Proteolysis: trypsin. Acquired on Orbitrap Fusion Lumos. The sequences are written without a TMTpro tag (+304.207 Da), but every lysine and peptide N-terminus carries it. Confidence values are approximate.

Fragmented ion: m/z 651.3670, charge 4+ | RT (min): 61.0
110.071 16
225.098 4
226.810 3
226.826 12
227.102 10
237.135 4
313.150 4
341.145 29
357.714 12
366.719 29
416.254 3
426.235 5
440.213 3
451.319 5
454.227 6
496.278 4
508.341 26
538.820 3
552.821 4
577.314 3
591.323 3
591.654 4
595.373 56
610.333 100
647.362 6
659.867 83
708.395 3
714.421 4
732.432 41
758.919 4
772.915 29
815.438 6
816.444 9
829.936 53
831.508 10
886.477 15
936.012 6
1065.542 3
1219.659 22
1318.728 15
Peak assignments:
immonium H 110.071
int. HS 225.098
int. PE 227.102
int. VH 237.135
int. PEN 341.145
y(4)-H2O^2 357.714
y(4)^2 366.719
y(5)^2 416.254
int. VPEN 440.213
y(1) 451.319
int. PENI 454.227
b(7)^2 496.278
y(2) 508.341
b(8)^2 552.821
y(3) 595.373
b(9)^2 610.333
b(10)^2 659.867
b(11)^2 708.395
y(4)-H2O 714.421
y(4) 732.432
b(12)^2 772.915
b(13)^2 829.936
y(5) 831.508
b(14)^2 886.477
b(15)^2 936.012
b(9) 1219.659
b(10) 1318.728
Match: RGIEGSSLDVPENIVHSGK (0.99)
Mods: only the fixed ones
Elemental formula: C100[13C]14H190N28[15N]4O36
Precursor mass error: +0.7 ppm
Explained intensity: 90%
Observed mass: 2601.439 Da
Residues whose order the peaks leave open: R1-S7